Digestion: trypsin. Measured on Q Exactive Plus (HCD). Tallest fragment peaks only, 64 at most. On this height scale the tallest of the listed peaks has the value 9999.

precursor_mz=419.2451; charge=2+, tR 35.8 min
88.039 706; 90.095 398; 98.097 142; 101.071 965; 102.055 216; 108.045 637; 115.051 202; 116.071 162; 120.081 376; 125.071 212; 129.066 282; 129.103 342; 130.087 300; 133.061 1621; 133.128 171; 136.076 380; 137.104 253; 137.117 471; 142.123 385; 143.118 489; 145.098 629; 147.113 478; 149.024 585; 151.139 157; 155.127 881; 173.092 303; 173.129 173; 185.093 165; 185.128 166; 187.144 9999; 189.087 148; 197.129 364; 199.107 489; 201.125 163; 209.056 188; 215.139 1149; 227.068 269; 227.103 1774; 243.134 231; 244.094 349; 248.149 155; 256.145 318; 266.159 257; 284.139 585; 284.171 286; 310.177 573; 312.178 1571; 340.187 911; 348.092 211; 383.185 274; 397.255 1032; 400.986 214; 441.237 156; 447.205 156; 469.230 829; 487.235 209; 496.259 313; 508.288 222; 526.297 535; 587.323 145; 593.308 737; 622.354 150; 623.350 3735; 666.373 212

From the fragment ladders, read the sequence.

Precursor m/z 419.2451, charge 2+, neutral mass 836.476 Da.

Starting from water plus a proton (19.018), the y series reads from the C-terminus:
y1 155.127: +136.109 = K(+8.01)
y2 284.171: +129.044 = E
y3 397.255: +113.084 = L/I
y4 526.297: +129.042 = E
y5 623.350: +97.053 = P
Interval from the last y ion to the full peptide (MH+): 214.13 = a gap that fits L/I + T (order open)

b fragments, read from the N-terminus, starting with one proton (1.007):
b2 215.139: +214.132 = a gap that fits L/I + T (order open)
b4 441.237: +226.098 = a gap that fits E + P (order open)
The gap from the last b ion to the whole peptide (MH+, less water) is 378.24, which corresponds to a gap of unknown composition

Combined: {214.132}PELEK[+8.0142]. These steps give only the mass of each gap. Each L may be isoleucine.

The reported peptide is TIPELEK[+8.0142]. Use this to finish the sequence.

214.132 Da is TI, whose residues add up to 214.132.
Its calculated mass is 836.473 Da, and the precursor gives 836.476.

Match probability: 99%
Assignments:
102.055 imm. E
137.117 y1-H2O
155.127 y1
187.144 a2
197.129 b2-H2O
199.107 int. PE-CO
215.139 b2
227.103 int. PE
243.134 int. EL
266.159 y2-H2O
284.171 y2
312.178 y5++
340.187 int. IPE
397.255 y3
441.237 b4
469.230 int. PELE
508.288 y4-H2O
526.297 y4
623.350 y5